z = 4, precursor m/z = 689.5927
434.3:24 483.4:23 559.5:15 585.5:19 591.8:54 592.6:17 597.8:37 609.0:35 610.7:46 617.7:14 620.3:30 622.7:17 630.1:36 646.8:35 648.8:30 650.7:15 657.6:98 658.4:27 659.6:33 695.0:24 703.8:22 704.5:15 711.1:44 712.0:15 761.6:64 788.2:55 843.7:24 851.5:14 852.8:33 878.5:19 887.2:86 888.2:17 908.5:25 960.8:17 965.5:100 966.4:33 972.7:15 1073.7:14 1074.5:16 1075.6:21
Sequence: (itraq8)-EADSSGGGPTATAGPPAAAEEAQRPR
Match confidence: good, 90%
PTMs: an iTRAQ 8-plex tag on the N-terminus
Theoretical neutral mass: 2754.3476 Da
Backbone bonds with an ion: 8 of 25
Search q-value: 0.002
Protein: MTSS I-BAR domain containing 1 (Mtss1, A0ABK0LKU5)
Observed mass: 2754.342 Da
Labelled peaks: 434.3 b1, 483.4 b8++, 597.8 y18+++, 620.3 b3, 695.0 b13-H2O++, 703.8 b13++, 711.1 y14++, 761.6 y15++, 851.5 b6, 908.5 b7, 965.5 b8, 966.4 b8 iso1, 972.7 y21-H2O++

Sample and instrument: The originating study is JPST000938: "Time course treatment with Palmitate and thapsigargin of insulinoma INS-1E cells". The analysed material came from Rattus rattus. Conditions of this sample: material: INS-1E insulinoma cells; strain: INS-1E. Digestion of the proteins employed trypsin. Instrument = LTQ Orbitrap Velos; fragmentation = CID. Fragments were measured at unit resolution, so match them within 0.5 m/z.